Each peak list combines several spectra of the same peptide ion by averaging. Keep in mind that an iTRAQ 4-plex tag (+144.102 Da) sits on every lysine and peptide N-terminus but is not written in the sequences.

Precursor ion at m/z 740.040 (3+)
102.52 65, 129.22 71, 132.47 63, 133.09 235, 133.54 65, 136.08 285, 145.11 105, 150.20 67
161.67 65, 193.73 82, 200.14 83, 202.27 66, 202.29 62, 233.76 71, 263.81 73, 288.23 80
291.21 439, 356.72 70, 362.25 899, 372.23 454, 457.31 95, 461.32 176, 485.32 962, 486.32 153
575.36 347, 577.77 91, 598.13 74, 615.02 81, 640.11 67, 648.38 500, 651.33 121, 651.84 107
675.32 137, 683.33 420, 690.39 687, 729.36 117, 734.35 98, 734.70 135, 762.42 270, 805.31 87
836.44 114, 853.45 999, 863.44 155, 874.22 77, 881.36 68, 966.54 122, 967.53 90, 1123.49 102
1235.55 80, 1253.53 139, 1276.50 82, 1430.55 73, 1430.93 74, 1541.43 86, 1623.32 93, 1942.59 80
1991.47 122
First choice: NIIYNM[+15.9949]NDNLYDNVAK
Posterior probability: 0.99
Alternative assignments: nothing close
PTMs: oxidation on M6; Chemical formula: C91[13C]6H152N24[15N]2O31S; Cleavages seen: 11 of 15; Residues whose order the peaks leave open: N1-I2, M6-N9
Peak annotations:
136.08 immonium Y
145.11 whole tag
291.21 y_1
362.25 y_2
372.23 b_2
461.32 y_3
485.32 b_3
486.32 b_3+i
575.36 y_4
648.38 b_4
690.39 y_5
762.42 b_5
853.45 y_6
966.54 y_7
967.53 y_7+i
1235.55 b_9-NH3

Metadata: Sample origin: Plasmodium falciparum. The peptide ions were fragmented by HCD.